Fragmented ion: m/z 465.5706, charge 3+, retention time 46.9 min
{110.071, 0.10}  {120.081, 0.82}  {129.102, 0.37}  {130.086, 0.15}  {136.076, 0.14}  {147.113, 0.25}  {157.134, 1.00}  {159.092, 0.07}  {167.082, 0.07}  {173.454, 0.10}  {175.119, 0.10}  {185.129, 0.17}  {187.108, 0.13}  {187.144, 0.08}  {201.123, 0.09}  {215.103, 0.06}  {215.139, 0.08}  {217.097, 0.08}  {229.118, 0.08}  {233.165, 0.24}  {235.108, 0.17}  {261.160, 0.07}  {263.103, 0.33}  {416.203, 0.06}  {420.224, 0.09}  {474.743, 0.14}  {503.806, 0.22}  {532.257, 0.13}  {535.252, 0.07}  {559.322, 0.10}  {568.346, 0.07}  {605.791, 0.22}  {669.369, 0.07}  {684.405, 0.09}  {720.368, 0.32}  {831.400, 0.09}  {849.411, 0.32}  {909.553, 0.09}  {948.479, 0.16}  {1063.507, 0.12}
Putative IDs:
  AIFDVEGKDSWK (very strong)
Modified residues: none; Molecular formula: C64H95N15O20; Calculated mass: 1393.6878 Da; Mass error: +1.6 ppm; Share of listed intensity explained: 80%; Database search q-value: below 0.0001; Species: Sulfurospirillum multivorans
Annotated peaks:
| m/z | ion |
|---|---|
| 120.08 | imm. F |
| 129.10 | y1-H2O |
| 130.09 | y1-NH3 |
| 147.11 | y1 |
| 157.13 | a2 |
| 159.09 | imm. W |
| 185.13 | b2 |
| 187.11 | internal-DV-CO |
| 201.12 | internal-VE-CO |
| 215.10 | internal-DV |
| 229.12 | internal-VE |
| 233.17 | internal-IF-CO |
| 235.11 | internal-FD-CO |
| 261.16 | internal-IF |
| 263.10 | internal-FD |
| 416.20 | y7-H2O++ |
| 420.22 | y3 |
| 474.74 | y8++ |
| 532.26 | y9++ |
| 535.25 | y4 |
| 605.79 | y10++ |
| 720.37 | y6 |
| 831.40 | y7-H2O |
| 849.41 | y7 |
| 948.48 | y8 |
| 1063.51 | y9 |

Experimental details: Organisms in this study: Sulfurospirillum multivorans and Sulfurospirillum cavolei NBRC 109482. The proteins were cleaved with trypsin. Acquired on Orbitrap Fusion with HCD.